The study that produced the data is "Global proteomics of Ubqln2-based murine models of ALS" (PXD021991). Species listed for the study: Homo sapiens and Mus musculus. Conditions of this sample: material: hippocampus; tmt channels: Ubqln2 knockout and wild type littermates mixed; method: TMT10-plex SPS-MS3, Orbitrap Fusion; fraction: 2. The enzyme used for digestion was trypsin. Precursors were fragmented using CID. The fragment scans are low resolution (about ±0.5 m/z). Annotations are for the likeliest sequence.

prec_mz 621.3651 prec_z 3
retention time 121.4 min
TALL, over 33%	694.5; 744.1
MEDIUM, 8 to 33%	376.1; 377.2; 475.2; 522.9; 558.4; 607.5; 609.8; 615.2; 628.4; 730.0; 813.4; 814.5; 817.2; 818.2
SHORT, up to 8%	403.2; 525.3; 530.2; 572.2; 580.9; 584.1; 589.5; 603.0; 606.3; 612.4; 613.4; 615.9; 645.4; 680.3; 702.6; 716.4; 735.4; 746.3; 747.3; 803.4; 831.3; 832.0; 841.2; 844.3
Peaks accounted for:
| m/z | ion |
|---|---|
| 376.1 | y1 +K(+229.16) |
| 475.2 | y2 +V |
| 803.4 | y5 +TNL |
| 530.2 | b7++ |
| 694.5 | b10++ +TNL |
| 744.1 | b11++ +V |
| 377.2 | y1 isotope |
Match: (+229.16)-QTLEMNLTNLVK(+229.16)
Confidence in the match: high
Runners-up: (+229.16)-TESIATQAENLVK(+229.16) [very low]
Formula: C76[13C]8H146N18[15N]2O24S; Theoretical neutral mass: 1861.0749 Da; Mass error: -0.7 ppm; Matched intensity: 45%; Backbone bonds with an ion: 3 of 11; Residues whose order the peaks leave open: Q1-L7, T8-L10